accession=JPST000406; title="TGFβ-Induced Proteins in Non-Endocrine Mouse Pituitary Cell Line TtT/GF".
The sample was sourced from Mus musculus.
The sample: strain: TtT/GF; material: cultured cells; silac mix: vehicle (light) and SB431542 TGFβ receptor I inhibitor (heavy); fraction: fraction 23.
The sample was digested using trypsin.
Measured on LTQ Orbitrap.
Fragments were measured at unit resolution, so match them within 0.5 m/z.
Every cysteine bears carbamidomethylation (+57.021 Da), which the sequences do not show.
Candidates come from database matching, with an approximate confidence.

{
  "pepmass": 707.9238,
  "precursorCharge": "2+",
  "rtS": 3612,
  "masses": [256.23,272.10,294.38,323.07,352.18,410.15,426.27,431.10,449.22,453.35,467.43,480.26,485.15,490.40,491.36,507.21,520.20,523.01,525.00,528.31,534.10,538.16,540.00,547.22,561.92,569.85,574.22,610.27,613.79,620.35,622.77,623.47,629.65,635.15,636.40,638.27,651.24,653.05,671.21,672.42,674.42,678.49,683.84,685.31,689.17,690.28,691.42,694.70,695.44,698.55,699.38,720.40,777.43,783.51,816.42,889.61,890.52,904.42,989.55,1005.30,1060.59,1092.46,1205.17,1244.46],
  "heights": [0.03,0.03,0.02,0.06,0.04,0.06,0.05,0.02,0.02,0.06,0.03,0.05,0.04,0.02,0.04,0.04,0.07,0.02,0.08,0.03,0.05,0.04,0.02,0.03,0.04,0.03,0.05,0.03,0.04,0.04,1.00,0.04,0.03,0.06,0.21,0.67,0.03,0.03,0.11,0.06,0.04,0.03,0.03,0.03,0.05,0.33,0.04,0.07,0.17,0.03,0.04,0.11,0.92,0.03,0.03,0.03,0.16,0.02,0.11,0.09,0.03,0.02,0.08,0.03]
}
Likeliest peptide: VAPSAVLGPNVSIGK[+6.0201], 0.99
PTMs: a heavy SILAC label on K15
Calculated monoisotopic mass: 1413.8287 Da
Matched intensity: 61%
Cleavages seen: 9 of 14
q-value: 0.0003
Protein match: Mannose-1-phosphate guanylyltransferase regulatory subunit alpha (Gmppa, Q922H4)
Precursor neutral mass: 1413.833 Da
Ion assignments: 323.07 = y3, 410.15 = y4, 426.27 = b5, 491.36 = y5-H2O, 507.21 = b6-H2O, 620.35 = b7-H2O, 622.77 = y13 2+, 623.47 = y6, 638.27 = b7, 695.44 = b8, 720.40 = y7, 777.43 = y8, 890.52 = y9, 989.55 = y10, 1005.30 = b11, 1060.59 = y11, 1092.46 = b12